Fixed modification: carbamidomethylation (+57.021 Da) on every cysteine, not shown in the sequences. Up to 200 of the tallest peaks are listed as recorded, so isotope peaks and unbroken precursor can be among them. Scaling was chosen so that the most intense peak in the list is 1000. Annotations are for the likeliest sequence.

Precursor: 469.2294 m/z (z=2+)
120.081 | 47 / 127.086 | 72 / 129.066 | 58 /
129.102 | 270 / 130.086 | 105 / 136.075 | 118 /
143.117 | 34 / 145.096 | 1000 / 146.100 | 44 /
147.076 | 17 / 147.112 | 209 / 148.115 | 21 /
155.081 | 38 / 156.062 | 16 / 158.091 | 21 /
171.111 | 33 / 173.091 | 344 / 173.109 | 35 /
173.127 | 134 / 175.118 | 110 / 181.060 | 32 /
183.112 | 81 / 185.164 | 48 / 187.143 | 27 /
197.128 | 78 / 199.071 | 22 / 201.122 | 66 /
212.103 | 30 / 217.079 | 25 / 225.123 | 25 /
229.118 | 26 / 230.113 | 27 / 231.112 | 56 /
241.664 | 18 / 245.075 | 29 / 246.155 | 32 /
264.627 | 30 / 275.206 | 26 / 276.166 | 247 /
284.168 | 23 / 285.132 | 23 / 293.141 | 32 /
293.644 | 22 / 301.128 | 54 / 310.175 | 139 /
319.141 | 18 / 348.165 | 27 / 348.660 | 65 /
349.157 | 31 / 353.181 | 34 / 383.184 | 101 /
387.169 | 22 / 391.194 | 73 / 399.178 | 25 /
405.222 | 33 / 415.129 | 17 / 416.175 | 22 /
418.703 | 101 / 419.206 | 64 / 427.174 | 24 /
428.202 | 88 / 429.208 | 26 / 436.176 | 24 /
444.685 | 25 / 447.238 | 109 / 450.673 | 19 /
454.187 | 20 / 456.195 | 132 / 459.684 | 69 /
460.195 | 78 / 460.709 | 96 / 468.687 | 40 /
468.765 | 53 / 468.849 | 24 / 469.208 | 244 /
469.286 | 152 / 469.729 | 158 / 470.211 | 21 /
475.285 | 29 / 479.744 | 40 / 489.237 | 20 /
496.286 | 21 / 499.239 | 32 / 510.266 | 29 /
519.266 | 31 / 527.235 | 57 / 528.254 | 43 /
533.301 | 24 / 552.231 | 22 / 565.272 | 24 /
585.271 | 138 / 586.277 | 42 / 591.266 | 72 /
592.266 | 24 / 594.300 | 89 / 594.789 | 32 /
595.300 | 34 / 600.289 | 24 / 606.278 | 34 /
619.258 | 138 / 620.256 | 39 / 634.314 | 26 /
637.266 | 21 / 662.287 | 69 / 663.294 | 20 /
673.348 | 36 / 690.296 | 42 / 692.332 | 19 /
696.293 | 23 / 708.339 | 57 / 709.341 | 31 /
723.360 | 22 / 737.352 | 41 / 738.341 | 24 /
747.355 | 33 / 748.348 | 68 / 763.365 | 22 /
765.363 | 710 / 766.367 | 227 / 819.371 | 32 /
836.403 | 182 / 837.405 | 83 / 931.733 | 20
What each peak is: 145.096 is a2, 765.363 is y6, 173.091 is b2, 129.102 is y1-18, 766.367 is y6 iso1, 147.112 is y1, 836.403 is y7, 310.175 is y2, 456.195 is internal GNFH, 136.075 is imm Y, 447.238 is y3, 130.086 is y1-17, 383.184 is y6^2, 418.703 is y7^2, 460.709 is prec-17^2, 594.300 is y4, 837.405 is y7 iso1, 748.348 is y6-17, 419.206 is y7^2 iso1, 129.066 is internal AG, 708.339 is y5, 301.128 is internal HY, 120.081 is imm F, 146.100 is a2 iso1, 155.081 is b2-18, 595.300 is y4 iso1, 819.371 is y7-17, 709.341 is y5 iso1, 212.103 is b3-18, 230.113 is b3, 399.178 is internal NFH, 285.132 is internal FH, 387.169 is b7-18^2, 148.115 is y1 iso1, 319.141 is internal GNF
Interpretation: TAGNFHYK (0.99)
Modified residues: none
Formula: C43H60N12O12
Calculated monoisotopic mass: 936.4454 Da
Matched intensity: 53%
Bonds covered: 7 of 7
Observed mass: 936.444 Da
Stretches of unproven order: none

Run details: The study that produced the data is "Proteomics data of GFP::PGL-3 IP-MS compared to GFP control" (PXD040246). The sample was taken from Caenorhabditis elegans. Recorded for this sample: material: embryos; treatment: heat stress (26 °C); extract: GFP-Trap immunoprecipitation. The proteins were cleaved with trypsin. Spectra from Orbitrap Exploris 480, fragmentation method HCD.